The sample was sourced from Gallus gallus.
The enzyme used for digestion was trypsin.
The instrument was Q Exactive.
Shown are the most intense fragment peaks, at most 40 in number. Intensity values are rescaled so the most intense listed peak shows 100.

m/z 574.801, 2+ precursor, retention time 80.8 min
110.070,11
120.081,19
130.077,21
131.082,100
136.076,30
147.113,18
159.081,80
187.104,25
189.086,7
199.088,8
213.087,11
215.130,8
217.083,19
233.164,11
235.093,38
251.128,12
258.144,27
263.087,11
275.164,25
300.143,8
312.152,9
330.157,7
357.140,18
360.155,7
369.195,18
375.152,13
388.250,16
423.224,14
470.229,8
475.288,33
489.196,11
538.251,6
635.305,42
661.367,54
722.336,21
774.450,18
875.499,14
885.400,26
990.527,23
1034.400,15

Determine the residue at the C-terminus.
K, lysine.

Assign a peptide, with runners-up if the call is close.
SADTLWSIQK (very high, 99%)

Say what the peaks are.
{"131.082": "a2", "661.367": "y5", "475.288": "y4", "258.144": "y2-NH3", "990.527": "y8", "147.113": "y1", "357.140": "b4-H2O", "774.450": "y6", "875.499": "y7", "375.152": "b4", "470.229": "b5-H2O"}